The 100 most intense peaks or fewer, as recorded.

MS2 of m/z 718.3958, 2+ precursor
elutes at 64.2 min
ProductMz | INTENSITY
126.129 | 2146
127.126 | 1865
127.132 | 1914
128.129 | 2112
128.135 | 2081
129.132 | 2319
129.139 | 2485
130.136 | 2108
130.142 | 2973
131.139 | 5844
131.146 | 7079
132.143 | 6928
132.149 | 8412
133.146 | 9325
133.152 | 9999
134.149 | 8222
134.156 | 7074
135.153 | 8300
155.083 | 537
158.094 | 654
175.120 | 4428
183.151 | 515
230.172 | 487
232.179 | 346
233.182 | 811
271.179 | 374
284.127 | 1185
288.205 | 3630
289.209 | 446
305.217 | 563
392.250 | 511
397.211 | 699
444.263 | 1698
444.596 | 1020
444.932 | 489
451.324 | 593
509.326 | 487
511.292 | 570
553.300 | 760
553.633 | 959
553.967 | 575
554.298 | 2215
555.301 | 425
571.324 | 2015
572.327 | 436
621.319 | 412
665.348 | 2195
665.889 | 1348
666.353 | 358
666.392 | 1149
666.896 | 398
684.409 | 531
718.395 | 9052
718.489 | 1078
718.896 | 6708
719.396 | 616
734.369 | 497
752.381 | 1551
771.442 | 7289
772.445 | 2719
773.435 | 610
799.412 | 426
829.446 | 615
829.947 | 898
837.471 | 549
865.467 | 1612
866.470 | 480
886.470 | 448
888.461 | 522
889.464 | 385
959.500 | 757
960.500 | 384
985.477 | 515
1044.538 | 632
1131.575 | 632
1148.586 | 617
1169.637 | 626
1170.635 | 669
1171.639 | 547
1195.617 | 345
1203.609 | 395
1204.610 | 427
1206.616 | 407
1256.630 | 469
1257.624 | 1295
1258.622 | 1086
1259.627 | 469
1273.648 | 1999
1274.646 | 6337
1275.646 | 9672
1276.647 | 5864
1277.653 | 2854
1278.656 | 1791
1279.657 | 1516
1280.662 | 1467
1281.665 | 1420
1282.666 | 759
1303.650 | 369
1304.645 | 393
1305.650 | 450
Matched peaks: reporter at 133.15, reporter at 133.15, parent++ at 718.40, reporter at 132.15, reporter at 135.15, reporter at 134.15, y7 at 771.44, reporter at 131.15, reporter at 134.16, reporter at 132.14, parent++ M+1 at 718.90, reporter at 131.14, y1 at 175.12, y2 at 288.21, reporter at 130.14, y7 M+1 at 772.45, reporter at 129.14, reporter at 129.13, y5-NH3 at 554.30, b4 at 665.35, reporter at 126.13, reporter at 128.13, reporter at 130.14, reporter at 128.14, y5 at 571.32, reporter at 127.13, reporter at 127.13, b6 at 865.47, b5 at 752.38, int PGE at 284.13, int LPGE at 397.21, y1-NH3 at 158.09, y10 at 1044.54, b9 at 1148.59, parent++ M+2 at 719.40, tag ion at 305.22, a6 at 837.47, y6 at 684.41, b1 at 392.25, b5-H2O at 734.37, b6 M+1 at 866.47, y8 at 886.47, y2 M+1 at 289.21, y5 M+1 at 572.33, y5-NH3 M+1 at 555.30, y2-NH3 at 271.18, b4 M+1 at 666.35
Interpretation: [TMTpro]-SSADSLPGELR
P(correct): 0.99
Could also be: none
Modifications: a TMTpro tag on the N-terminus
Formula: C54[13C]7H103N15[15N]2O22
Precursor error: +9.1 ppm
Intensity explained: 70%
Cleavages seen: 7 of 10
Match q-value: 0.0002
Taxon: Mus musculus

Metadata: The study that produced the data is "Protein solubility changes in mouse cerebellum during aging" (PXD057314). The sample was obtained from Mus musculus. Experimental condition: run type: fraction series; material: cerebellum; fraction: 42. Digestion of the proteins employed trypsin. How were the spectra acquired? On Orbitrap Exploris 480, using HCD.